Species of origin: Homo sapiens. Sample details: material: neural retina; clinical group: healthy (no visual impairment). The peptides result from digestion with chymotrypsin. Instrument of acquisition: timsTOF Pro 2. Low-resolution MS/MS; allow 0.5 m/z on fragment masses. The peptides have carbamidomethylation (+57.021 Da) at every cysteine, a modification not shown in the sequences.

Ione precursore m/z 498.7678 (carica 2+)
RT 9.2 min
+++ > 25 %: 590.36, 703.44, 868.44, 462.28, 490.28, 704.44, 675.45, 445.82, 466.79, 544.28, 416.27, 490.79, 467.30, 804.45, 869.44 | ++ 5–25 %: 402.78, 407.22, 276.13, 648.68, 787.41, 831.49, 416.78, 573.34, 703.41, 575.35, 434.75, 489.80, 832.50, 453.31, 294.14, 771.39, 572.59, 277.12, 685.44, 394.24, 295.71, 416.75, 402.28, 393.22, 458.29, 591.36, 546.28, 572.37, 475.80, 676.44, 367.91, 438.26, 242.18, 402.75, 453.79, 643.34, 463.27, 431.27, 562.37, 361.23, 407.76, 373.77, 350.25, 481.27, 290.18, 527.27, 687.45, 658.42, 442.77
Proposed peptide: KPQVHIQM[Oxidation], very high, 99%
Modified residues: oxidation on M8
Monoisotopic mass: 995.5222 Da
Precursor mass error: -1.2 ppm
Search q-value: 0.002
Protein match: Cell adhesion molecule 1 (CADM1, Q9BY67)
Location: 242-249
Precursor neutral mass: 995.521 Da
Peptide ends: one end was not made by the enzyme
Residues the ladder does not order: none
Identified fragments: 294.14 (y2) | 407.22 (y3) | 544.28 (y4) | 643.34 (y5) | 771.39 (y6) | 868.44 (y7) | 434.75 (y7(2+)) | 453.31 (b4) | 590.36 (b5) | 703.44 (b6) | 831.49 (b7) | 416.27 (b7(2+)) | 276.13 (y2-H2O) | 527.27 (y4-NH3) | 572.37 (b5-H2O) | 573.34 (b5-NH3) | 685.44 (b6-H2O) | 489.80 (precursor-H2O(2+)) | 591.36 (b5 iso1) | 869.44 (y7 iso1)